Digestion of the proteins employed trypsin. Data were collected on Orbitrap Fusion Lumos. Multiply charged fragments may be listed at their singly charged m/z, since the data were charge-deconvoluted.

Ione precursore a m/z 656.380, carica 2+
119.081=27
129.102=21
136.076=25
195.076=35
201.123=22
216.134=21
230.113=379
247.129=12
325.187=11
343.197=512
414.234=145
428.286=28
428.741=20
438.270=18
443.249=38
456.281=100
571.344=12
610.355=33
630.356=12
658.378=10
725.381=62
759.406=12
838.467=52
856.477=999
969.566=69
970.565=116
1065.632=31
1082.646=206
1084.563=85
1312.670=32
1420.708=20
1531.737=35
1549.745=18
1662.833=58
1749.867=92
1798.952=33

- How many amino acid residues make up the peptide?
  The peptide has 12 residues.

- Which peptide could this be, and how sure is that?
  TQLLPTSKPVDL
Reliability: 99%

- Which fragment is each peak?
  216.134: SK internal, 230.113: b2, 247.129: y2, 325.187: b3-H2O, 343.197: b3, 414.234: PTSK internal, 428.286: a4, 428.741: y8++, 438.270: b4-H2O, 443.249: y4, 456.281: b4, 571.344: y5, 610.355: PTSKPV internal, 658.378: y6, 838.467: y8-H2O, 856.477: y8, 969.566: y9, 1065.632: b10, 1082.646: y10

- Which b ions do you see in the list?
  b2, b3, b4 and b10.

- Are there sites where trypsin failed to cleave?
  None.